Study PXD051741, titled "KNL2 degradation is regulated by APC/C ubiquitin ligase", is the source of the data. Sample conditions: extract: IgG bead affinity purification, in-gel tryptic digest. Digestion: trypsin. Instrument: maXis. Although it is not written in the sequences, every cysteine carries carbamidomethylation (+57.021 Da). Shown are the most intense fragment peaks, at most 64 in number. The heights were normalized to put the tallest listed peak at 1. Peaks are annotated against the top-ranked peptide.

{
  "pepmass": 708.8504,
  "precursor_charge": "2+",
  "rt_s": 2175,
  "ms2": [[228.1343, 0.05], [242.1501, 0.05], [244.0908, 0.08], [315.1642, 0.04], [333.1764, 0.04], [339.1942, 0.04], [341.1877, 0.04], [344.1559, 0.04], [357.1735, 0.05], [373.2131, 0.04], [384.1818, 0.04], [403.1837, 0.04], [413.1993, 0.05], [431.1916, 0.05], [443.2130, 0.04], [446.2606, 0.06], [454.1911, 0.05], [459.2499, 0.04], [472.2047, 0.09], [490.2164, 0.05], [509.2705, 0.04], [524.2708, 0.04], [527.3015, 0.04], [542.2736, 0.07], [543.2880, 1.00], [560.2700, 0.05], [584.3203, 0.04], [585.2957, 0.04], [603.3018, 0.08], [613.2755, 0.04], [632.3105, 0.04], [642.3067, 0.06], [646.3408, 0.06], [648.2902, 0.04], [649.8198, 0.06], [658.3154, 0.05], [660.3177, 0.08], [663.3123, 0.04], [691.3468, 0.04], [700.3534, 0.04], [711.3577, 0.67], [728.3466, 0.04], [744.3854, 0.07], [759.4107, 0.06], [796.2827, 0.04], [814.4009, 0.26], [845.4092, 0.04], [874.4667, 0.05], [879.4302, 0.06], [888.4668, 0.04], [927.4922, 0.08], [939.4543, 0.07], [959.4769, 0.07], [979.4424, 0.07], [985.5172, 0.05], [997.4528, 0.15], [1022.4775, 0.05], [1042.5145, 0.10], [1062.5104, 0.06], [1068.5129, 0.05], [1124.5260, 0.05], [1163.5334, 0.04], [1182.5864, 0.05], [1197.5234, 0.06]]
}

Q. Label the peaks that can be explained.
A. 244.0908: b3-H2O+; 357.1735: b4-H2O+; 403.1837: int(SSLD); 472.2047: b5-H2O+; 490.2164: b5+; 543.2880: y5+; 585.2957: b6-H2O+; 603.3018: b6+; 642.3067: b7-H2O+; 658.3154: y6+; 660.3177: b7+; 814.4009: y8+; 927.4922: y9+; 1042.5145: y10+; 1068.5129: b11+

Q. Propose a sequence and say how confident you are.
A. SSSLDLGVDPPSSR, probability 99%

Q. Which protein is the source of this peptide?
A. CLIP-associated protein (CLASP, Q8RWY6), residues 611 to 624 (other genes whose proteins hold it: 2).

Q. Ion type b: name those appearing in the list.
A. b5, b6, b7 and b11.

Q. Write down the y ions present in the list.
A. y5, y6, y8, y9 and y10.

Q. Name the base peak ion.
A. Ion: y5+. m/z: 543.2880. Corresponds to the last 5 residues (PPSSR), charge 1+.